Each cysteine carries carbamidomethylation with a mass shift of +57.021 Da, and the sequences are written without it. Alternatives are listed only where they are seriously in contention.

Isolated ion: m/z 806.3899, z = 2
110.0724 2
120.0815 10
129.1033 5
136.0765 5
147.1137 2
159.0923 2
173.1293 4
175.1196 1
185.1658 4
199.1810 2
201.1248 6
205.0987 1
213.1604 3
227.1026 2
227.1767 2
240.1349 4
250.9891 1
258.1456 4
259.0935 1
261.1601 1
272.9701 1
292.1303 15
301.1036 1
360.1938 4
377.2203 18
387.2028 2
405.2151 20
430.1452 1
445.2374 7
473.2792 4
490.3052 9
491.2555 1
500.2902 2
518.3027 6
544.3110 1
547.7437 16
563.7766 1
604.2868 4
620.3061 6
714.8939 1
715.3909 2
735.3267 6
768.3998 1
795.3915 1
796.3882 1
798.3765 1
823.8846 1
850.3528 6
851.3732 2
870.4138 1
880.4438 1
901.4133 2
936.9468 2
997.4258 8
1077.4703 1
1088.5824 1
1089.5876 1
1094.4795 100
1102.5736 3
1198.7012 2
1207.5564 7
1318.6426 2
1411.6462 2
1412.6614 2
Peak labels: 175.1196 [y(1) +R], 491.2555 [y(4) +SQT], 620.3061 [y(5) +E], 735.3267 [y(6) +D], 850.3528 [y(7) +D], 997.4258 [y(8) +F], 1094.4795 [y(9) +P], 547.7437 [y(9)²⁺], 1207.5564 [y(10) +L], 604.2868 [y(10)²⁺], 1411.6462 [y(12) +GF], 201.1248 [b(2) +LS], 258.1456 [b(3) +G], 405.2151 [b(4) +F], 518.3027 [b(5) +L], 240.1349 [b(3)-H2O], 387.2028 [b(4)-H2O], 500.2902 [b(5)-H2O], 173.1293 [a(2)], 377.2203 [a(4)], 490.3052 [a(5)], 205.0987 [GF internal], 261.1601 [FL internal], 292.1303 [SGF internal], 120.0815 [immonium F], 1412.6614 [y(12) 13C]
Best match: LSGFLPFDDESQTR
Confidence: high
Modifications: none; Calculated monoisotopic mass: 1610.7577 Da; Error: +4.7 ppm; Explained intensity: 77%; Bond coverage: 10 of 13; Organism: Homo sapiens

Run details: The material is from Homo sapiens. Fragmentation = HCD.